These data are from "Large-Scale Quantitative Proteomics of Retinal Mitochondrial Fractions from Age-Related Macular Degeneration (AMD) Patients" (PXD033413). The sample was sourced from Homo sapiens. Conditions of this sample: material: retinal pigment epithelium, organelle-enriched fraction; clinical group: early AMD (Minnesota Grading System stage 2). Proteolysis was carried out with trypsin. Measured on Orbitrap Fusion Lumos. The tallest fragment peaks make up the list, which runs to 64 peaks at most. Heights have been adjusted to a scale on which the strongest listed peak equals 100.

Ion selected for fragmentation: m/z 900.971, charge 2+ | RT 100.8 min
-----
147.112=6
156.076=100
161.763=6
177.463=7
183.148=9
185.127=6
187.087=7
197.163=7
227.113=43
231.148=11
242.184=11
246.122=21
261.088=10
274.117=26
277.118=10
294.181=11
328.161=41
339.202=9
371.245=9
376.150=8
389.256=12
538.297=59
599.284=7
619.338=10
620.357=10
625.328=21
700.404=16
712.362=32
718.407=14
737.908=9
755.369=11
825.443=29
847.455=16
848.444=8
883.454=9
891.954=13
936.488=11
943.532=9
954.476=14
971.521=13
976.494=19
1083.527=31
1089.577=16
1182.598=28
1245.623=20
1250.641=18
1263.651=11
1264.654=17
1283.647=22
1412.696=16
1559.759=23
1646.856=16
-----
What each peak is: 156.076 y1+ +H | 227.113 y2+ +A | 328.161 y3+ +T | 538.297 y5+ +PL | 625.328 y6+ +S | 712.362 y7+ +S | 825.443 y8+ +L | 954.476 y9+ +E | 1083.527 y10+ +E | 1182.598 y11+ +V | 1283.647 y12+ +T | 1412.696 y13+ +E | 1559.759 y14+ +F | 242.184 b2+ +KL | 389.256 b3+ +F | 619.338 b5+ +ET | 718.407 b6+ +V | 847.455 b7+ +E | 976.494 b8+ +E | 1089.577 b9+ +L | 1263.651 b11+ +SS | 936.488 y9-H2O+ | 371.245 b3-H2O+ | 700.404 b6-H2O+ | 1245.623 b11-H2O+ | 891.954 parent-H2O++ | 277.118 int. FE
Shortlist:
* KLFETVEELSSPLTAH: 99%
Mods: none | Theoretical neutral mass: 1799.9305 Da | Explained intensity: 71% | Bond coverage: 13 of 15 | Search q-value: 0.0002 | Taxon: Homo sapiens | Measured neutral mass: 1799.927 Da